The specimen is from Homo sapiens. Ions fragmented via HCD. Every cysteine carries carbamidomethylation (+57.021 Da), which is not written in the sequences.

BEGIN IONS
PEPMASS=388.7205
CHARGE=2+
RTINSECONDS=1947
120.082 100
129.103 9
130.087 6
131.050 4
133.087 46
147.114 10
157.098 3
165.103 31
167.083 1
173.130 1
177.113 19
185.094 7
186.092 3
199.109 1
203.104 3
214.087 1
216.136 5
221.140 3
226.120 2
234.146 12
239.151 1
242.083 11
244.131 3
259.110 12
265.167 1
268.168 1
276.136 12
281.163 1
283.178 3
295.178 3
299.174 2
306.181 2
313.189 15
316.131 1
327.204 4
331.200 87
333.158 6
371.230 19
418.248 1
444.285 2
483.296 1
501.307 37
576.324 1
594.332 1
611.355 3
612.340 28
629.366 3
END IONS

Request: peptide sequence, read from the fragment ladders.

The precursor at m/z 388.7205, charge 2+, has a neutral mass of 775.426 Da.

y series, reading in from the C-terminus, initial value water plus a proton (19.018):
y1 147.114: +128.096 = K
y2 234.146: +87.032 = S
y3 331.200: +97.054 = P
y4 444.285: +113.085 = L/I
y5 501.307: +57.022 = G
y6 629.366: +128.059 = Q
Between the last y ion and the whole peptide (MH+): 147.07 = F

The b series is read from the N-terminus and starts from a proton (1.007):
b2 276.136: +275.129 = a gap that may be F + Q, or K + M(+15.99) (this step gives no order)
b3 333.158: +57.022 = G

The matching sequence is FQGLPSK, which has a calculated mass of 775.423 Da. The mass differences alone cannot distinguish L from I.

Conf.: 0.99
Fragment assignments: 147.114 is y1, 234.146 is y2, 331.200 is y3, 444.285 is y4, 501.307 is y5, 629.366 is y6, 276.136 is b2, 333.158 is b3, 129.103 is y1-H2O, 130.087 is y1-NH3, 216.136 is y2-H2O, 313.189 is y3-H2O, 483.296 is y5-H2O, 611.355 is y6-H2O, 612.340 is y6-NH3, 306.181 is y6-H2O(2+), 259.110 is b2-NH3, 316.131 is b3-NH3, 157.098 is int PS-CO, 167.083 is int PS-H2O, 185.094 is int PS, 268.168 is int GLP, 299.174 is int QGL, 120.082 is imm F